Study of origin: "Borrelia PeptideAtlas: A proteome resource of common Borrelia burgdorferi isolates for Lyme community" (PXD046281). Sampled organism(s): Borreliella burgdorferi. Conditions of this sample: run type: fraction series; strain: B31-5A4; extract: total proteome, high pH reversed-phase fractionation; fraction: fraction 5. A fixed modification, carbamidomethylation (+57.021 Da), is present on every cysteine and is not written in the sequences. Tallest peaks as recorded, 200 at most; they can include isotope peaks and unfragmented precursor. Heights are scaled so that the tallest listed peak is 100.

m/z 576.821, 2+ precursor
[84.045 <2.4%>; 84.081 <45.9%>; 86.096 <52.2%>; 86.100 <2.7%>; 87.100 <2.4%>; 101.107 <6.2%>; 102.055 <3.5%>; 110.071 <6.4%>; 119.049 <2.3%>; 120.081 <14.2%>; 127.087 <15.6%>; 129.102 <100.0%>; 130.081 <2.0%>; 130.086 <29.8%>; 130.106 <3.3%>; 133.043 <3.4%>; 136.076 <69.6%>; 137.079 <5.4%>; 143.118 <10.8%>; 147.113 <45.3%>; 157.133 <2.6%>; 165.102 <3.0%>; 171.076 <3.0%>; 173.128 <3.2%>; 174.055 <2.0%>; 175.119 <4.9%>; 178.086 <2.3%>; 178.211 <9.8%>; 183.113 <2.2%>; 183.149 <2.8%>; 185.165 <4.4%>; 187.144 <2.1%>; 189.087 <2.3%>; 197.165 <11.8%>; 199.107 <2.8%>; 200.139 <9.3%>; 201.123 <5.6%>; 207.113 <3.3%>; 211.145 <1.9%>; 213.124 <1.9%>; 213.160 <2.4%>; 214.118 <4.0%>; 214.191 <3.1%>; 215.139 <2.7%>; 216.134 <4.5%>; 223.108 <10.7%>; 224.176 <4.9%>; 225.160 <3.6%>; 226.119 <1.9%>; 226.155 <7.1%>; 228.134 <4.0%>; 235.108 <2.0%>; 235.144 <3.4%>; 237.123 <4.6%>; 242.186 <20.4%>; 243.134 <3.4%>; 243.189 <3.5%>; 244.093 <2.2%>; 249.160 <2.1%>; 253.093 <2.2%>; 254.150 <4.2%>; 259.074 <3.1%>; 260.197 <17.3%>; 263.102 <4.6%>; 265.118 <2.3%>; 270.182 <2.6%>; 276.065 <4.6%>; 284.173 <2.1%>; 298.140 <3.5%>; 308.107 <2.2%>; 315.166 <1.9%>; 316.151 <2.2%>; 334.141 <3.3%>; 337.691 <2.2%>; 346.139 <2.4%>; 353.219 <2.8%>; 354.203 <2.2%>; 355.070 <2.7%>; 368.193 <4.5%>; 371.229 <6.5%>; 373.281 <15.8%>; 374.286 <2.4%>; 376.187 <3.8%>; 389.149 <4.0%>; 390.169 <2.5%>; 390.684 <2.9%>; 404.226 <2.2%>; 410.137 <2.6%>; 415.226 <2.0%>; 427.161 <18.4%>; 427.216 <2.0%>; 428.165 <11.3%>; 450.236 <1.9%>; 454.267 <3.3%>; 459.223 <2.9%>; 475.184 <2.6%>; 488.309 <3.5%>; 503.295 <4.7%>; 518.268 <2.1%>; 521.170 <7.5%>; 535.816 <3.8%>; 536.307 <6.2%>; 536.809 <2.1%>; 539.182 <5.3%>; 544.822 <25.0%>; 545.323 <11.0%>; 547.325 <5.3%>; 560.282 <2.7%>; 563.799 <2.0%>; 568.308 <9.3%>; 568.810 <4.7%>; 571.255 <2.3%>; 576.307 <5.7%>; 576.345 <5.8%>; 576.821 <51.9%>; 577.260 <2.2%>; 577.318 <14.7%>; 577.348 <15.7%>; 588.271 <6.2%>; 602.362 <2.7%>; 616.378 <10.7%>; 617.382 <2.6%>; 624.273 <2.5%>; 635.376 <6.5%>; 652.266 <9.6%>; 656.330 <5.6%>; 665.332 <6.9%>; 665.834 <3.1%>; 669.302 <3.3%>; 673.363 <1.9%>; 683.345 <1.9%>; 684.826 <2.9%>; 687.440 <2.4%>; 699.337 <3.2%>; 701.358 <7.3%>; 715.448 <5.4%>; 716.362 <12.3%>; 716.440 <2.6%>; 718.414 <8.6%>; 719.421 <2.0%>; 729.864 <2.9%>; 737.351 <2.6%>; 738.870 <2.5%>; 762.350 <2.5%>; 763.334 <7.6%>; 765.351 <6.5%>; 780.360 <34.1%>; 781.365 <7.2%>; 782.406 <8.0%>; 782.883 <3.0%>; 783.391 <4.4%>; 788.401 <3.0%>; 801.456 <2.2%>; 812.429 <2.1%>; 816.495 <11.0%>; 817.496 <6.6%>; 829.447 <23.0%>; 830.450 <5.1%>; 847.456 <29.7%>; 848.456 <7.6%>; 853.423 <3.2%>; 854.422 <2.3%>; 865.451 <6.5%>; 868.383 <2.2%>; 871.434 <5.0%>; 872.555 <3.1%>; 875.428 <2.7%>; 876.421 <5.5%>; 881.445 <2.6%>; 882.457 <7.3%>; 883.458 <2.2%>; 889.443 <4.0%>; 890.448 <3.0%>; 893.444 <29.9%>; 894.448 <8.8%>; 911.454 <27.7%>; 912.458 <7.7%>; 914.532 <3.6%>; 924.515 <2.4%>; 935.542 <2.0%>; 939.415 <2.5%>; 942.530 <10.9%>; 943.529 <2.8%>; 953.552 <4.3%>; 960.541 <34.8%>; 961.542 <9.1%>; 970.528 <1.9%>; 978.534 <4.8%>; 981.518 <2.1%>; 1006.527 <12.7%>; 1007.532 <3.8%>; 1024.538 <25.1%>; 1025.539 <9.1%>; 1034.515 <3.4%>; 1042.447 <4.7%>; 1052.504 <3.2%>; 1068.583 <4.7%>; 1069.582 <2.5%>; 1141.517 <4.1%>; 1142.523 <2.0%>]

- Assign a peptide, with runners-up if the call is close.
  KLEM(+15.99)FDLLK, 99%

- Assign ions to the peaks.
  129.102 (y1-H2O), 86.096 (Imm-L/I), 576.821 (precursor^2+), 84.081 (Imm-K-NH3), 147.113 (y1), 960.541 (y8-CH4SO), 780.360 (b6), 893.444 (b7), 130.086 (y1-NH3), 847.456 (y7-CH4SO), 911.454 (y7), 1024.538 (y8), 544.822 (precursor-CH4SO^2+), 829.447 (b7-CH4SO), 242.186 (b2), 260.197 (y2), 373.281 (y3), 577.318 (precursor^2+ isotope), 120.081 (Imm-F), 1006.527 (b8), 716.362 (b6-CH4SO), 545.323 (precursor-CH4SO^2+ isotope), 942.530 (b8-CH4SO), 568.308 (precursor-NH3^2+), 961.542 (y8-CH4SO isotope), 1025.539 (y8 isotope), 894.448 (b7 isotope), 718.414 (y6-CH4SO), 782.406 (y6), 912.458 (y7 isotope), 848.456 (y7-CH4SO isotope), 763.334 (b6-NH3), 781.365 (b6 isotope), 665.332 (b5), 371.229 (b3), 635.376 (y5), 865.451 (a7), 101.107 (a1), 876.421 (b7-NH3), 539.182 (internal EM(+15.99)FD), 830.450 (b7-CH4SO isotope), 224.176 (b2-H2O), 978.534 (a8), 568.810 (precursor-NH3^2+ isotope), 1007.532 (b8 isotope), 376.187 (internal FDL), 225.160 (b2-NH3), 243.189 (b2 isotope), 488.309 (y4), 102.055 (Imm-E), 454.267 (b4-CH4SO), 130.106 (y1-H2O isotope), 214.191 (a2), 390.684 (b6^2+), 353.219 (b3-H2O), 943.529 (b8-CH4SO isotope), 875.428 (b7-H2O), 410.137 (internal M(+15.99)FD), 390.169 (internal LEM(+15.99)), 762.350 (b6-H2O), 84.045 (Imm-E-H2O), 374.286 (y3 isotope), 87.100 (Imm-L/I isotope), 354.203 (b3-NH3), 518.268 (b4), 719.421 (y6-CH4SO isotope)

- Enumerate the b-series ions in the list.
  b2, b3, b4, b5, b6, b7 and b8.

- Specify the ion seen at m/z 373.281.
  m/z 373.281, ion y3, the last 3 residues (LLK), charge 1+.

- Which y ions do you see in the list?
  y1, y2, y3, y4, y5, y6, y7 and y8.